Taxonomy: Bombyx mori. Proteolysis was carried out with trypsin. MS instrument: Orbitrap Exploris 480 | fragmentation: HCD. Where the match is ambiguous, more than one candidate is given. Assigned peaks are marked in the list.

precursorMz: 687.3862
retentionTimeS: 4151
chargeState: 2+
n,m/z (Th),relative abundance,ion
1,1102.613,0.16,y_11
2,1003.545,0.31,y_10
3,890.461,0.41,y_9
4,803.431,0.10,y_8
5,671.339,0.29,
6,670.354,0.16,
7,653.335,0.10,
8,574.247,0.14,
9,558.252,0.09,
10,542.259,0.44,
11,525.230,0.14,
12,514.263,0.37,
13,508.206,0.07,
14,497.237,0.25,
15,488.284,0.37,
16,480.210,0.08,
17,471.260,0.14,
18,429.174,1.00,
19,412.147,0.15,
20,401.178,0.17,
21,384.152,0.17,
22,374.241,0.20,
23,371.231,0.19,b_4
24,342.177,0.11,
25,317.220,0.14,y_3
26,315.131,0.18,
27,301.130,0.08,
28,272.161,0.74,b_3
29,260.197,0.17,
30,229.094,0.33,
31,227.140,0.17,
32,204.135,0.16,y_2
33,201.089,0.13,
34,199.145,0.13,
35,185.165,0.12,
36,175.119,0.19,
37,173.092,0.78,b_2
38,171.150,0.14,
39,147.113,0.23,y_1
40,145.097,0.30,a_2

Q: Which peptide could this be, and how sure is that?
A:
1. TAVVISDTGNVIGK	99%

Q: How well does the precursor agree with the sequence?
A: Computed m/z 687.3854, giving +1.2 ppm error.